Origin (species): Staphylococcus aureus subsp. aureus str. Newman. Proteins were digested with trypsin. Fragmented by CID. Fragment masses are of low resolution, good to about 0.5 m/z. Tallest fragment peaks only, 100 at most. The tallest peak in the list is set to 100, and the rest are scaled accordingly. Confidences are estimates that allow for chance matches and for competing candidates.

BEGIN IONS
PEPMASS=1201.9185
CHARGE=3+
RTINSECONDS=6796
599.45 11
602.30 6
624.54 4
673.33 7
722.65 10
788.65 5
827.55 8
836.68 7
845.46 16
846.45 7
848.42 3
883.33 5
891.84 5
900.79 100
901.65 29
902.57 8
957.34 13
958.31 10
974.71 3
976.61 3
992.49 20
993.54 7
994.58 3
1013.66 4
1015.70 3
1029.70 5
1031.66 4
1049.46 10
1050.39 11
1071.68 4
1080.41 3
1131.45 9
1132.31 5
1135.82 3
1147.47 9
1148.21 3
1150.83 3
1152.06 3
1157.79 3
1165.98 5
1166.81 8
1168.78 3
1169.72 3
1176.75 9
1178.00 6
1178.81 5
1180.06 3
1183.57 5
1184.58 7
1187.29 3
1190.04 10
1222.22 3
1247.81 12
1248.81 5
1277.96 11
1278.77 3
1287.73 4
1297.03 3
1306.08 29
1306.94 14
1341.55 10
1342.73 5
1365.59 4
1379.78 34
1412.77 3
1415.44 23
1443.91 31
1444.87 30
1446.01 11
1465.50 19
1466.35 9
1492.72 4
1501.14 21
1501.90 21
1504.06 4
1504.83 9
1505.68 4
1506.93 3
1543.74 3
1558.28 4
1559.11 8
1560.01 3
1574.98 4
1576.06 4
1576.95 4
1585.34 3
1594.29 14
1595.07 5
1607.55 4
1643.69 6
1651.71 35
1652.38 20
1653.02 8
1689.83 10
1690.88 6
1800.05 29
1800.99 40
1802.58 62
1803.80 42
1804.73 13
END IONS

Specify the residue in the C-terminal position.
Lysine, symbol K.

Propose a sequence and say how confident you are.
{"YHDADATAFGYEYGQVPQM(ox)PVAFQSSKPLIEK": "probable, 90%"}

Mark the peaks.
599.45 is y5 | 602.30 is b5 | 673.33 is b6 | 722.65 is y13 2+ | 845.46 is b8 | 846.45 is b8 isotope | 901.65 is y8 | 902.57 is y8 isotope | 992.49 is b9 | 993.54 is b9 isotope | 1029.70 is y9 | 1049.46 is b10 | 1176.75 is y10 | 1184.58 is a11 | 1247.81 is y11 | 1248.81 is y11 isotope | 1341.55 is b12 | 1342.73 is b12 isotope | 1379.78 is y24 2+ | 1443.91 is y13 | 1444.87 is y13 isotope | 1501.90 is y27 2+ | 1504.83 is b13 | 1505.68 is b13 isotope | 1543.74 is b14-H2O | 1652.38 is y30 2+ | 1689.83 is b15 | 1690.88 is b15 isotope

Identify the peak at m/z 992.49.
m/z 992.49 is due to b9, that is, the first 9 residues (YHDADATAF), charge 1+.

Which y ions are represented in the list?
y5, y8, y9, y10, y11, y13, y24, y27 and y30.

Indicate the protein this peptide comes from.
5'-methylthioadenosine/S-adenosylhomocysteine nucleosidase (mtnN, A0A6G4IWA6), residues 96 to 127.

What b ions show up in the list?
b5, b6, b8, b9, b10, b12, b13 and b15.